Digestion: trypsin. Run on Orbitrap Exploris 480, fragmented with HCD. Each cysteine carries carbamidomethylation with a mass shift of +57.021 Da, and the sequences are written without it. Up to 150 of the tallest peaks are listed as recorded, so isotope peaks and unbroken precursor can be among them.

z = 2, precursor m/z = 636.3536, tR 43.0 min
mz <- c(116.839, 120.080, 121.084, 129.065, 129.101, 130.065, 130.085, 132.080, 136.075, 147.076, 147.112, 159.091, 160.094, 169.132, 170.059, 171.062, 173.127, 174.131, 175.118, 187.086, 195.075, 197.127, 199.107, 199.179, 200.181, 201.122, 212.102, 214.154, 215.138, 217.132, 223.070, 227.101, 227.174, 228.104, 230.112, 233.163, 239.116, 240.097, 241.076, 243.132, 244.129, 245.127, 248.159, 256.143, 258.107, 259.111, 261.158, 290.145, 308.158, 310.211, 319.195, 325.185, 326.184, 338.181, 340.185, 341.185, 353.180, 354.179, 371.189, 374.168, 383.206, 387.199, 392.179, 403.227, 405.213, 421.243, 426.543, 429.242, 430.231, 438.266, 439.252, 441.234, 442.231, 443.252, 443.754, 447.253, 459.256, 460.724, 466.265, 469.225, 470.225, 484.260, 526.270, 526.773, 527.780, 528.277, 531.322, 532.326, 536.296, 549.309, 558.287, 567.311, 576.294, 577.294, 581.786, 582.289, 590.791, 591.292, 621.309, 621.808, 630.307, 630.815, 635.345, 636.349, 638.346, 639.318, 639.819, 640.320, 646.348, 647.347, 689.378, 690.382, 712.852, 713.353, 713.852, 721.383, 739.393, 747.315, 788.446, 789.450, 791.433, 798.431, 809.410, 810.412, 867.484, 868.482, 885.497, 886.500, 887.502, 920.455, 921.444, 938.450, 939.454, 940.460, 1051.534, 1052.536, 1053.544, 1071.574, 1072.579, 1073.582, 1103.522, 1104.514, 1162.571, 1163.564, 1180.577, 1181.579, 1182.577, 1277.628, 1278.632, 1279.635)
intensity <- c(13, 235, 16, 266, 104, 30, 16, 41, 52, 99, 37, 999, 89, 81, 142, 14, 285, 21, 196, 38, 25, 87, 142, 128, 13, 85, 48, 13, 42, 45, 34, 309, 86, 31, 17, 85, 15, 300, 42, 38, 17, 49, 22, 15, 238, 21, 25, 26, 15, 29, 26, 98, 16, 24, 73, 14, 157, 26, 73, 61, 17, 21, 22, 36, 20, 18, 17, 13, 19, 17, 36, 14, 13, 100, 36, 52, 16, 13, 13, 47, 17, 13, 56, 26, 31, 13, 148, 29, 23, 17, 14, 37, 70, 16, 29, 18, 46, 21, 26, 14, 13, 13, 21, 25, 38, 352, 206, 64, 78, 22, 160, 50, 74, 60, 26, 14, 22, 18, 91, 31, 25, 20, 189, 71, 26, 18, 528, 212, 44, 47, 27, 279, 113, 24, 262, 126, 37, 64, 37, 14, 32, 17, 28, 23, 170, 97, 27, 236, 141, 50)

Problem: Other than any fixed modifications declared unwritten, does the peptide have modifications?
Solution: No, there is none to report.

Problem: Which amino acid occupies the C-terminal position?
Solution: K (lysine).

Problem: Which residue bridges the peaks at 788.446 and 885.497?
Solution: The spacing of 97.051 matches proline (P), whose residue mass is 97.053.

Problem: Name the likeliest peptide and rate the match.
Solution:
1) SIWPVLEQATK | 99%

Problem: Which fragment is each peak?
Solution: y1-H2O (129.101), y1-NH3 (130.085), y1 (147.112), Imm-W (159.091), Imm-W isotope (160.094), a2 (173.127), a2 isotope (174.131), b2 (201.122), y2 (248.159), internal PVL (310.211), y3 (319.195), internal WPV (383.206), b3 (387.199), y4-H2O (429.242), y4-NH3 (430.231), internal PVLE (439.252), y8 2+ (443.252), y8 2+ isotope (443.754), y4 (447.253), y9-NH3 2+ (527.780), y9-NH3 2+ isotope (528.277), y9 2+ (536.296), y5-H2O (558.287), internal PVLEQ (567.311), y5 (576.294), y5 isotope (577.294), precursor 2+ (636.349), internal PVLEQA (638.346), y6 (689.378), y6 isotope (690.382), y7 (788.446), y7 isotope (789.450), y8-H2O (867.484), y8-H2O isotope (868.482), y8 (885.497), y8 isotope (886.500), y8 2nd isotope (887.502), y9 (1071.574), y9 isotope (1072.579), y9 2nd isotope (1073.582)
Likely interfering peptide: EQIIFPEIEYDKIDR/3 at m/z 636.66, with y1 (175.118), b2 (258.107), y2 (290.145), b3 (371.189), y3 (403.227), y4 (531.322), y5 (646.348), y6 (809.410), y7 (938.450), y8 (1051.534), y9 (1180.577), y10 (1277.628)